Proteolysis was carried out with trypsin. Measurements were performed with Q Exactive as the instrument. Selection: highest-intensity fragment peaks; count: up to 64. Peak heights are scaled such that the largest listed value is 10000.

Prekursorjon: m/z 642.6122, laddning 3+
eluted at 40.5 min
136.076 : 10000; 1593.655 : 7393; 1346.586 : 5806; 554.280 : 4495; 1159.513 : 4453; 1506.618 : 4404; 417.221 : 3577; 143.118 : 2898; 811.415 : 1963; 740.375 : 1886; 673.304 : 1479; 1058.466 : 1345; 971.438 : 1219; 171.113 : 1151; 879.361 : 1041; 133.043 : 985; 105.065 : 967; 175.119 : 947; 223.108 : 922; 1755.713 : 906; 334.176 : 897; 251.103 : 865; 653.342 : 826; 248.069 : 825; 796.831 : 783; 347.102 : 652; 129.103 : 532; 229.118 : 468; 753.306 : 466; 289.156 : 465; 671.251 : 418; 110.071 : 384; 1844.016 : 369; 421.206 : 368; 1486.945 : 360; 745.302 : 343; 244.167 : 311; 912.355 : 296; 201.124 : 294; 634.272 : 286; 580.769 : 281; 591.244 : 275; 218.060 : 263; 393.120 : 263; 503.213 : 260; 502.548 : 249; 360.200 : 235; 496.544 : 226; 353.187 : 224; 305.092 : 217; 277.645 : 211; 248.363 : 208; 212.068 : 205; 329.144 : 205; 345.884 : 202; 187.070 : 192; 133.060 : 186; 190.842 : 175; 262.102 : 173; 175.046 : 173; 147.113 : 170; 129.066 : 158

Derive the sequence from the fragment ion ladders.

The neutral mass is 1924.815 Da for the 3+ precursor at m/z 642.6122.

y series, read from the C-terminus, beginning at water plus a proton (19.018):
y1 175.119: +156.101 = R
y2 289.156: +114.037 = N
y3 360.200: +71.044 = A
y4 417.221: +57.021 = G
y5 554.280: +137.059 = H
y6 653.342: +99.062 = V
y7 740.375: +87.033 = S
y8 811.415: +71.040 = A
y9 971.438: +160.023 = C(+57.02)
y10 1058.466: +87.028 = S
y11 1159.513: +101.047 = T
y 1755.713: +596.200 = an open gap
Interval from the last y ion to the full peptide (MH+): 170.11 = perhaps A + V, or G + L/I (order unknown)

b series, N-terminal end first, starting from the mass of a proton (1.007):
b2 171.113: +170.106 = perhaps A + V, or G + L/I (order unknown)
b3 334.176: +163.063 = Y
b4 421.206: +87.030 = S

Between the cleavages of b 421.206 and y 1159.513, by the precursor mass: 346.11 = perhaps C(+57.02) + W (order unknown)

Sequence with mass gaps: [170.106 Da]YS[346.11 Da]TSC[+57.0215]ASVHGANR.

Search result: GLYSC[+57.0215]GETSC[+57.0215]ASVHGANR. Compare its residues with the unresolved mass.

GL weighs 170.106, for the gap of 170.106.
C[+57.0215]GE weighs 346.095, for the gap of 346.11.
Total: 1924.816 Da calculated, 1924.815 Da from the precursor.

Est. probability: 99%
Interpreted peaks: Y immonium at 136.08; y5 at 554.28; y11 at 1159.51; y4 at 417.22; a2 at 143.12; y8 at 811.42; y7 at 740.38; y13^2 at 673.30; y10 at 1058.47; y9 at 971.44; b2 at 171.11; C(cam) immonium at 133.04; y1 at 175.12; int. YS-28 at 223.11; y16 at 1755.71; b3 at 334.18; int. YS at 251.10; y6 at 653.34; int. SC[+57.0215] at 248.07; y15^2 at 796.83; int. C[+57.0215]GE at 347.10; y14^2 at 753.31; y2 at 289.16; H immonium at 110.07; b4 at 421.21; int. C[+57.0215]G at 218.06; y3 at 360.20; int. SC[+57.0215]G at 305.09; y5^2 at 277.65; int. GE at 187.07; int. GA at 129.07